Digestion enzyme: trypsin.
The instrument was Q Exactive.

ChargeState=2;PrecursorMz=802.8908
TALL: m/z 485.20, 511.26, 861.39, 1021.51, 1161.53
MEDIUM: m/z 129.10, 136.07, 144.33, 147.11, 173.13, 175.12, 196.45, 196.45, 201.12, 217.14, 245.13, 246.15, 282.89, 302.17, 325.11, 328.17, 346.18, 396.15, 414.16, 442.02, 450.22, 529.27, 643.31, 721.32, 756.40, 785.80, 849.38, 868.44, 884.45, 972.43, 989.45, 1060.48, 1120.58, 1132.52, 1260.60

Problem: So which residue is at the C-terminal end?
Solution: Arginine, i.e. R.

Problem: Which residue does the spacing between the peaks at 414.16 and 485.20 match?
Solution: The gap equals 71.04 and corresponds to alanine (A), which has a residue mass of 71.04.

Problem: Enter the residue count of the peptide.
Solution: 16 residues in total.

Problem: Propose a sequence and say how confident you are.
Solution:
* [Gln->pyro-Glu]-QSGSAAVHQLNPGEAR | 99%

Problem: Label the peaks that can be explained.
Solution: 175.12: y1; 246.15: y2; 529.27: y5; 643.31: y6; 756.40: y7; 884.45: y8; 1021.51: y9; 511.26: y9^2+; 1120.58: y10; 414.16: b5; 485.20: b6; 721.32: b8; 849.38: b9; 325.11: b4-H2O; 396.15: b5-H2O

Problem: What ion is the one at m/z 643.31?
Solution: The peak at m/z 643.31 is y6: the last 6 residues (NPGEAR), charge 1+.

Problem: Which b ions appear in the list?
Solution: b5, b6, b8 and b9.

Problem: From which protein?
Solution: Vacuolar protein sorting 13 homolog C (VPS13C, A0A671VVB0), residues 2724 to 2739.

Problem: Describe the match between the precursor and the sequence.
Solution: Calculation gives m/z 802.8924, hence an error of -2.0 ppm.